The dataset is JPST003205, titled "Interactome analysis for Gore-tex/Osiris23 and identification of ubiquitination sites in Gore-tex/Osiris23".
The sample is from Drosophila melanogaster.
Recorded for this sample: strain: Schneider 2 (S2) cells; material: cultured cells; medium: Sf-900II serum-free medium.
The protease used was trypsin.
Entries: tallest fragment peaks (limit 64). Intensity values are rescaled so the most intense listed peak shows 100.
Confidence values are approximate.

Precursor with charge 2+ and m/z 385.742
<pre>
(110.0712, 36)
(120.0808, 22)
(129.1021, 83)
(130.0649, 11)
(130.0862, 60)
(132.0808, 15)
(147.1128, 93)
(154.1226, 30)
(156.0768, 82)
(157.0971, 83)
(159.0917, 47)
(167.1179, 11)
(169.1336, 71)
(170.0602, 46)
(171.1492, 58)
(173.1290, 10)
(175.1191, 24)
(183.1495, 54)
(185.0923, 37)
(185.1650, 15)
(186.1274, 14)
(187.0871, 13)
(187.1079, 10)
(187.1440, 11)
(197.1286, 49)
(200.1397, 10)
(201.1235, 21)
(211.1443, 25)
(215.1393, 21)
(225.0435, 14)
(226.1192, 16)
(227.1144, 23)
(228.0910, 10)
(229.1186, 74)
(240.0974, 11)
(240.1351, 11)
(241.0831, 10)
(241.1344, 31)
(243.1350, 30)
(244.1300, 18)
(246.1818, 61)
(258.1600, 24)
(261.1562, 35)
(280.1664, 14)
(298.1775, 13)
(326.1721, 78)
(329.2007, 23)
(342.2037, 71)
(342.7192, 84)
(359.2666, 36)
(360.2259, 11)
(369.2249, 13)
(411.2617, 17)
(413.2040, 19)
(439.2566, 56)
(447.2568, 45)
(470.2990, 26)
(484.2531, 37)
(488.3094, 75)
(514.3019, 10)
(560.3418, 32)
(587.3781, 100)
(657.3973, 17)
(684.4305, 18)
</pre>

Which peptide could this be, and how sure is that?
LPLSVNK (0.99)

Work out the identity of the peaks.
y1-H2O 129.1021; y1-NH3 130.0862; y1 147.1128; a2 183.1495; b2 211.1443; y2-NH3 244.1300; y2 261.1562; y6++ 329.2007; y3 360.2259; b4 411.2617; y4 447.2568; y5 560.3418; y6 657.3973

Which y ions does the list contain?
y1, y2, y3, y4, y5 and y6.

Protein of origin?
AP-2 complex subunit alpha (AP-2alpha, P91926), residues 820 to 826 (shared; other genes: 1).

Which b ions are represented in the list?
b2 and b4.

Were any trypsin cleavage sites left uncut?
Missed cleavages: none.